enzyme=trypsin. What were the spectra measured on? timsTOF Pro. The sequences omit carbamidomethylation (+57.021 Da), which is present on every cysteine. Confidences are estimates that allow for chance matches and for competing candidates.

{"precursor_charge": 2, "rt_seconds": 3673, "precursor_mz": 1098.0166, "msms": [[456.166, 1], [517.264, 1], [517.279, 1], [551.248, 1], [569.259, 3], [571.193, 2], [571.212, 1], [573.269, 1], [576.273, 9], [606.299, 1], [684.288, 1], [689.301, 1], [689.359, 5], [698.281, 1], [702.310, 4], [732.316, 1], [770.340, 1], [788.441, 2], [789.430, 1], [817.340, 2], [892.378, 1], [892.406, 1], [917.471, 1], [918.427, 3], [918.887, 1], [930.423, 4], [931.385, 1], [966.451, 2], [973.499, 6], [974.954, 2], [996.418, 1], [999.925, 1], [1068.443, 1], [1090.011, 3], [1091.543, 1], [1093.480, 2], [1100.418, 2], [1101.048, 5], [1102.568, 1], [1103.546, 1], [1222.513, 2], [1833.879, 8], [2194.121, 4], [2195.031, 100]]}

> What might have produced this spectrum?
FVDPNEDIYEGQVIGENTR 99%

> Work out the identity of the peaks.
{"parent": 2195.031, "y5": 576.273, "y16": 1833.879, "y9": 973.499, "y6": 689.359, "b8": 930.423, "b6": 702.310, "internal PNEDI": 569.259, "y17^2+": 974.954, "b10": 1222.513, "b7": 817.340, "y17-17^2+": 966.451, "b9": 1093.480, "y7": 788.441, "y10": 1102.568, "b5": 573.269, "b6-18": 684.288}

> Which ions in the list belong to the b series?
b5, b6, b7, b8, b9 and b10.